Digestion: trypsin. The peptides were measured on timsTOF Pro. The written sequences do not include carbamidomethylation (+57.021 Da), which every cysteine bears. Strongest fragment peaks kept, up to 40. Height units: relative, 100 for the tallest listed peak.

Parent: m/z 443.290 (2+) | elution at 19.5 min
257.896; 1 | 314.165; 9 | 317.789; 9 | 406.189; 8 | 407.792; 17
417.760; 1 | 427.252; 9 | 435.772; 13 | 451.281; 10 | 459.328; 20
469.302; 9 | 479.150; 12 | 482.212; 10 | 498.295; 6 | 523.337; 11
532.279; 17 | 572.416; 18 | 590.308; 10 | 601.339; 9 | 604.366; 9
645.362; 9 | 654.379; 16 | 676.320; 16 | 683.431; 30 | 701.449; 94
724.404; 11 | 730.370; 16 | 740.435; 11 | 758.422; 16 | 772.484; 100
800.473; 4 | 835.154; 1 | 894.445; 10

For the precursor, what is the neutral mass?
M = (m/z − 1.00728) × 2 = 884.565 Da.

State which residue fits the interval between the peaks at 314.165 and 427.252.
With a residue mass of 113.084, leucine or isoleucine (L/I) matches the gap of 113.087.

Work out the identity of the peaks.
[(459.328, "y4"), (572.416, "y5"), (701.449, "y6"), (772.484, "y7"), (314.165, "b3"), (427.252, "b4"), (683.431, "y6-H2O")]

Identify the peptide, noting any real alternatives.
LAELLAKK
Posterior probability: 99%

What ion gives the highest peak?
mz=772.484; ion=y7; description=the last 7 residues (AELLAKK), charge 1+

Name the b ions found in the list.
b3 and b4.

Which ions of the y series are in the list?
y4, y5, y6 and y7.

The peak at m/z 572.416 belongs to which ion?
The annotation at m/z 572.416 is y5, which stands for the last 5 residues (LLAKK), charge 1+.